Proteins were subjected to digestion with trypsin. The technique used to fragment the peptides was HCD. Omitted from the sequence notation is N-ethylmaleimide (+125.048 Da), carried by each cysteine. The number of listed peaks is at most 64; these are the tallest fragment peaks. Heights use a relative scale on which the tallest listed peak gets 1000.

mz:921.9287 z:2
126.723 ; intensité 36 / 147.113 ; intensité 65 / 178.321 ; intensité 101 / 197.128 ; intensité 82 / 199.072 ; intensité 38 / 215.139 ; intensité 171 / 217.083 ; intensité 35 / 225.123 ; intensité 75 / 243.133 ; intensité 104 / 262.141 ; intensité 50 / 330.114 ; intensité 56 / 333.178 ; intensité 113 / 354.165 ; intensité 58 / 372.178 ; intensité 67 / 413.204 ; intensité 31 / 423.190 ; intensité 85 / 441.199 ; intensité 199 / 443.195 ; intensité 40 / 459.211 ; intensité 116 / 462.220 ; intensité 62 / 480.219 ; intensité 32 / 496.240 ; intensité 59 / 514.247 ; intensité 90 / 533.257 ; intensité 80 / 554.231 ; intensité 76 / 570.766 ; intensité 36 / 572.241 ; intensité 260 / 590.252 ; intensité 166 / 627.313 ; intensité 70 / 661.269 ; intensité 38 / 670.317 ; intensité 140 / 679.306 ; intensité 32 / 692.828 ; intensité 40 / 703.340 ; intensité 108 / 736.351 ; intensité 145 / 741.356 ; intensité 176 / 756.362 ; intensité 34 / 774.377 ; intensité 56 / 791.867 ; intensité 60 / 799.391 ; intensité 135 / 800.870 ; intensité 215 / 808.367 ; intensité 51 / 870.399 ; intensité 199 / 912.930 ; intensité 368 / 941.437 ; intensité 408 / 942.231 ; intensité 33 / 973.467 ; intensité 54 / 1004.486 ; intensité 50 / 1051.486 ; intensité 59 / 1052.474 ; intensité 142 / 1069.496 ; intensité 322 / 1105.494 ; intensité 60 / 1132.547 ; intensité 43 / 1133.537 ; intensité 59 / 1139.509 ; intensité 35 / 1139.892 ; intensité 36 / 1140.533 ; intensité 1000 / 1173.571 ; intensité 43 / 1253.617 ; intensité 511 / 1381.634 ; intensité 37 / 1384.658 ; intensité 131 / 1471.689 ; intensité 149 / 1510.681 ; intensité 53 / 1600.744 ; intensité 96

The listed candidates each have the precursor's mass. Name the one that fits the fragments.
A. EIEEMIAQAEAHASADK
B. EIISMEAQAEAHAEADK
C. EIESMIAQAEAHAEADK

Pick C, EIESMIAQAEAHAEADK.

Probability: 99%
Peaks accounted for: 147.113: y1, 199.072: internal-ES-H2O, 215.139: a2, 217.083: internal-ES, 225.123: b2-H2O, 243.133: b2, 262.141: y2, 333.178: y3, 354.165: b3-H2O, 372.178: b3, 441.199: b4-H2O, 459.211: b4, 462.220: y4, 533.257: y5, 570.766: y11^2, 572.241: b5-H2O, 590.252: b5, 627.313: y12^2, 670.317: y6, 692.828: y13^2, 703.340: b6, 736.351: y14^2, 741.356: y7, 756.362: b7-H2O, 774.377: b7, 791.867: y15-H2O^2, 800.870: y15^2, 870.399: y8, 912.930: parent-H2O^2, 941.437: y9, 973.467: b9, 1051.486: y10-H2O, 1052.474: y10-NH3, 1069.496: y10, 1140.533: y11, 1253.617: y12, 1384.658: y13, 1471.689: y14, 1510.681: b14, 1600.744: y15